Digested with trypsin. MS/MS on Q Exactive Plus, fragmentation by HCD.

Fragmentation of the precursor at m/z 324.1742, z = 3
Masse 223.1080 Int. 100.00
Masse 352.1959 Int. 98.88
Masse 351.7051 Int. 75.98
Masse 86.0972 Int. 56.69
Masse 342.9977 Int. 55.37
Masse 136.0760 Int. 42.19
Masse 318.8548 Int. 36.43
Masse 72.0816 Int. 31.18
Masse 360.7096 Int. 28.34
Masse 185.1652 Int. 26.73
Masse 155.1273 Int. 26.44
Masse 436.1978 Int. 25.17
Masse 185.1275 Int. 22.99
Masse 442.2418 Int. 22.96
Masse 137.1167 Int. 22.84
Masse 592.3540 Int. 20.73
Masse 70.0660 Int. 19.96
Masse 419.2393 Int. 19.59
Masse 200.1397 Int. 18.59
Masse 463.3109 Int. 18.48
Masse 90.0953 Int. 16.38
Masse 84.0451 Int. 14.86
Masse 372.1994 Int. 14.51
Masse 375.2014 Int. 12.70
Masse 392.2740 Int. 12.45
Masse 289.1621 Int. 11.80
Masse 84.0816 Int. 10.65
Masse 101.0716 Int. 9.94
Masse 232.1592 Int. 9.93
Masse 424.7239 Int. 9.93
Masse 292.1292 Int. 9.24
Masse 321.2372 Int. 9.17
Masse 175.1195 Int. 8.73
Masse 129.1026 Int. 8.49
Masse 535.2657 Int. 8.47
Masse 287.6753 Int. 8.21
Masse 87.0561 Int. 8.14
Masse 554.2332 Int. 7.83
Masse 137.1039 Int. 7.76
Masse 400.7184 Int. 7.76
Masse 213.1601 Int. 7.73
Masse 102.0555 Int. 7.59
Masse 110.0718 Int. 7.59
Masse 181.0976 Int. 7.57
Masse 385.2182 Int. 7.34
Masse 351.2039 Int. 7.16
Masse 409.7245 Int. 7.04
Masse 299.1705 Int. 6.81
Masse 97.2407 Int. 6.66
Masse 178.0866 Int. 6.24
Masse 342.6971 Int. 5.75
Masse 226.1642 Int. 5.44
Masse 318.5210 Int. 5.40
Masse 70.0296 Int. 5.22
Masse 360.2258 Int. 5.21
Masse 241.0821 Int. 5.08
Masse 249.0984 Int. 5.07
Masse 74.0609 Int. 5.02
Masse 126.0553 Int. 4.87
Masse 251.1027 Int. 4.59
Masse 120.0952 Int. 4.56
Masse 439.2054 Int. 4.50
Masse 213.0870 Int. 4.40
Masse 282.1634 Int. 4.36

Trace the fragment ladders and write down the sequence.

Precursor record: m/z 324.1742 | charge 3+ | neutral mass 969.501 Da.

y series, read from the C-terminus, beginning at water plus a proton (19.018):
y1 185.1275: +166.1097 = R(+10.01)
y2 321.2372: +136.1097 = K(+8.01)
y3 392.2740: +71.0368 = A
y4 463.3109: +71.0369 = A
y5 592.3540: +129.0431 = E
Subtracting the last y ion from MH+: 378.15 = a gap of unknown composition

Result: <378.15>EAAK[Label:13C(6)15N(2)]R[Label:13C(6)15N(4)], incomplete where a mass is shown.

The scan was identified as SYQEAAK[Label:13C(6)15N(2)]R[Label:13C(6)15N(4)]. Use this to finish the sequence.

378.15: SYQ, 378.154 by calculation
The whole peptide comes to 969.500 Da, against 969.501 measured.

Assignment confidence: 0.99
Marked peaks:
84.0451 → immonium E-H2O
101.0716 → immonium Q
102.0555 → immonium E
136.0760 → immonium Y
185.1275 → y1
223.1080 → a2
232.1592 → y4++
251.1027 → b2
287.6753 → y5-H2O++
292.1292 → YQ internal
321.2372 → y2
351.7051 → y6-H2O++
352.1959 → y6-NH3++
360.7096 → y6++
392.2740 → y3
442.2418 → y7++
463.3109 → y4
592.3540 → y5